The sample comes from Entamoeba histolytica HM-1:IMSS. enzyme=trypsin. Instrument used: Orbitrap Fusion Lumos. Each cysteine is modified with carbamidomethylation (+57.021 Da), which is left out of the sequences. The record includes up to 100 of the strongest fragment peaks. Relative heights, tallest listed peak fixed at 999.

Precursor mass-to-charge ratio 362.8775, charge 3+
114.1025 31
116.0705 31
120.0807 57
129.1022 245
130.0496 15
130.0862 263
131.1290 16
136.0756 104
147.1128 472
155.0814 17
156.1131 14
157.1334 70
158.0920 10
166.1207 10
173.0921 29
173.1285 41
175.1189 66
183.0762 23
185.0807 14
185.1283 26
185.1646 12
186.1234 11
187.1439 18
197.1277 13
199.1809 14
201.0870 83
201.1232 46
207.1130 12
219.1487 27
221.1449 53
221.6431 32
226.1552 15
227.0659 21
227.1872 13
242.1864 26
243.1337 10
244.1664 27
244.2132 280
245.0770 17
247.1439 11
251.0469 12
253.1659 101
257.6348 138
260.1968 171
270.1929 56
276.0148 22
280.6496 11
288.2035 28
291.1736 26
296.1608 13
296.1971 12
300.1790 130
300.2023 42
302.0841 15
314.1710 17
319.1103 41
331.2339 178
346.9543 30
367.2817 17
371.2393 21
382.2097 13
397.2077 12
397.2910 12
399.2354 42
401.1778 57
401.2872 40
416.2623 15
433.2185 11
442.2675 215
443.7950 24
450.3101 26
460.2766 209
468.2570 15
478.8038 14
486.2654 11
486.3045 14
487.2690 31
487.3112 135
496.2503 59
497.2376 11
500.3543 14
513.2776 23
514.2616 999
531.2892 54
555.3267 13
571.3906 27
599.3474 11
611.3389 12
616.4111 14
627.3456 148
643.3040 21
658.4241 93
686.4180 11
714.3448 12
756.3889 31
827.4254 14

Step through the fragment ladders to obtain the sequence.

In neutral form, the 3+ precursor at m/z 362.8775 has a mass of 1085.611 Da.

y-ion series, C-terminus onward, starting at 19.018 (water plus a proton):
y1 147.1128: +128.0950 = K
y2 260.1968: +113.0840 = L/I
y3 331.2339: +71.0371 = A
y4 460.2766: +129.0427 = E
Interval from the last y ion to the full peptide (MH+): 626.34 = an unassigned stretch

b ladder from the N-terminus, baseline proton = 1.007:
b2 270.1929: +269.1856 = a gap consistent with L/I + R
b3 399.2354: +129.0425 = E
b4 514.2616: +115.0262 = D
b5 627.3456: +113.0840 = L/I
b6 756.3889: +129.0433 = E
b7 827.4254: +71.0365 = A
Interval from the last b ion to the full peptide (MH+ less H2O): 241.18 = a gap consistent with K + L/I

These steps get as far as <269.1856>EDLEALK, leaving the gaps open. L is written for L/I.

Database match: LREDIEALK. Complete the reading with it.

Gap 269.1856 -> LR (269.185)
The whole peptide comes to 1085.608 Da, against 1085.611 measured.

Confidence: near certain
Fragment matches: 129.1022 -> y(1)-H2O; 130.0862 -> y(1)-NH3; 147.1128 -> y(1); 157.1334 -> internal AL-CO; 166.1207 -> y(3)++; 173.0921 -> internal EA-CO; 183.0762 -> internal EA-H2O; 185.1283 -> internal AL; 201.0870 -> internal EA; 227.0659 -> internal ED-H2O; 242.1864 -> y(2)-H2O; 243.1337 -> internal IE; 245.0770 -> internal ED; 253.1659 -> b(2)-NH3; 257.6348 -> b(4)++; 260.1968 -> y(2); 270.1929 -> b(2); 296.1608 -> internal IEA-H2O; 314.1710 -> internal IEA; 331.2339 -> y(3); 371.2393 -> a(3); 382.2097 -> b(3)-NH3; 399.2354 -> b(3); 401.1778 -> internal RED; 442.2675 -> y(4)-H2O; 460.2766 -> y(4); 486.2654 -> a(4); 487.2690 -> y(8)++; 496.2503 -> b(4)-H2O; 497.2376 -> b(4)-NH3; 514.2616 -> b(4); 599.3474 -> a(5); 627.3456 -> b(5); 756.3889 -> b(6); 827.4254 -> b(7)